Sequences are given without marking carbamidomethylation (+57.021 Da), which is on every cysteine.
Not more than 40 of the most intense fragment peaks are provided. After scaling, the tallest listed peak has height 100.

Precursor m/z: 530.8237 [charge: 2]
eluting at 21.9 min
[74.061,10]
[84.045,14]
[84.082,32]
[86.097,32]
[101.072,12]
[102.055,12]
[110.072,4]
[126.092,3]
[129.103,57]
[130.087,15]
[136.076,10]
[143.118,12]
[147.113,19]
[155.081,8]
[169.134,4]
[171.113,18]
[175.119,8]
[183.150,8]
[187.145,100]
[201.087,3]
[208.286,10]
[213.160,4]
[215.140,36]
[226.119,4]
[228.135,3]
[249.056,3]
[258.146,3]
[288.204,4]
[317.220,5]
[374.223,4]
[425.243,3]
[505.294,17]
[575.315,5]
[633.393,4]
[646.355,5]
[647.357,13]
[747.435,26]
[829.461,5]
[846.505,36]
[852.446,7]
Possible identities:
1. TLVNKSTGLK | confident, 99%
Theoretical neutral mass: 1059.6288 Da
Mass error: +3.8 ppm
Explained intensity: 74%
Neutral mass: 1059.633 Da
Residues whose order the peaks leave open: T1-L2, S6-T7, G8-L9
Peak annotations:
  147.113 y1
  317.220 y3
  505.294 y5
  633.393 y6
  747.435 y7
  374.223 y7^2
  846.505 y8
  215.140 b2
  129.103 y1-18
  130.087 y1-17
  74.061 a1
  187.145 a2
  143.118 internal GL-28
  171.113 internal GL
  213.160 internal LV
  84.082 immonium K-17
  86.097 immonium L/I

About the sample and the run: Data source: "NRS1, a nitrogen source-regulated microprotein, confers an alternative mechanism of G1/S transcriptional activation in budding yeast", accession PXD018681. Sample from Saccharomyces cerevisiae. Conditions of this sample: strain: S288C (BY4741); material: cells; extract: anti-MYC immunoprecipitate. The digest was prepared with trypsin. Spectra were acquired on Q Exactive HF.